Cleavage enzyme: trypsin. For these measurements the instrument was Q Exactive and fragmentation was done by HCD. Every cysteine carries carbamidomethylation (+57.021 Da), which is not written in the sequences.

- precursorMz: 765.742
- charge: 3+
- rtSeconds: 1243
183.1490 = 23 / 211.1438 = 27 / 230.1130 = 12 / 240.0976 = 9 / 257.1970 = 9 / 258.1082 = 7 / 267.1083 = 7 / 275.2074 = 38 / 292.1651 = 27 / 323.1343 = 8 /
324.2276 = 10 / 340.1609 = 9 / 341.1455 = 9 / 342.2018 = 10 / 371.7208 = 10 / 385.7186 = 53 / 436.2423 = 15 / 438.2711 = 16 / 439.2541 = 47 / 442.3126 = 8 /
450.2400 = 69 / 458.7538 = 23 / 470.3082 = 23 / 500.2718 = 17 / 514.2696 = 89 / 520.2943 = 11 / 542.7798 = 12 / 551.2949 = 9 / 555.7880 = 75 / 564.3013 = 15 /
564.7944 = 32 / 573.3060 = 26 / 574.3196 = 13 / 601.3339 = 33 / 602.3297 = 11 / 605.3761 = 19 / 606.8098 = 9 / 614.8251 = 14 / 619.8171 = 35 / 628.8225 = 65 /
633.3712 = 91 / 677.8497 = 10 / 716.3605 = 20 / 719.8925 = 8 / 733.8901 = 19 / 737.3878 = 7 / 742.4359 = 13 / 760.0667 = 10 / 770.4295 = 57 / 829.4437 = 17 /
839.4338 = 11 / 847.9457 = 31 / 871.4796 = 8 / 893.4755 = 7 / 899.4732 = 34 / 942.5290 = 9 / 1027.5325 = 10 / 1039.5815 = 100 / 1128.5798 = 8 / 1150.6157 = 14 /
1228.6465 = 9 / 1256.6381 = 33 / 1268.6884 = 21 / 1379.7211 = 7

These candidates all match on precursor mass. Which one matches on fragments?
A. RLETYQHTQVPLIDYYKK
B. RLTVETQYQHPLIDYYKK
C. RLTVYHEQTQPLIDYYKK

Candidate C, RLTVYHEQTQPLIDYYKK. In terms of matched b and y ions, the counts are 12 for A, 13 for B and 23 for C.

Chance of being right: 99%
Explained peaks: y2 = 275.2074; y3 = 438.2711; y4 = 601.3339; y5 = 716.3605; y6 = 829.4437; y7 = 942.5290; y8 = 1039.5815; y8++ = 520.2943; y10 = 1268.6884; b4 = 470.3082; b5 = 633.3712; b6 = 770.4295; b6++ = 385.7186; b7 = 899.4732; b7++ = 450.2400; b8 = 1027.5325; b8++ = 514.2696; b9 = 1128.5798; b9++ = 564.7944; b10 = 1256.6381; b10++ = 628.8225; b12++ = 733.8901; b14++ = 847.9457; y2-H2O = 257.1970; y9-NH3 = 1150.6157; y11-NH3 = 1379.7211; b9-H2O++ = 555.7880; b10-H2O++ = 619.8171; b14-NH3++ = 839.4338; a4 = 442.3126; a5 = 605.3761; a6 = 742.4359; a7 = 871.4796; a10 = 1228.6465; precursor-NH3+++ = 760.0667; int. PL-CO = 183.1490; int. PL = 211.1438; int. QT = 230.1130; int. EQ-H2O = 240.0976; int. EQ = 258.1082; int. HE = 267.1083; int. YK = 292.1651; int. PLI = 324.2276; int. LID = 342.2018; int. PLID = 439.2541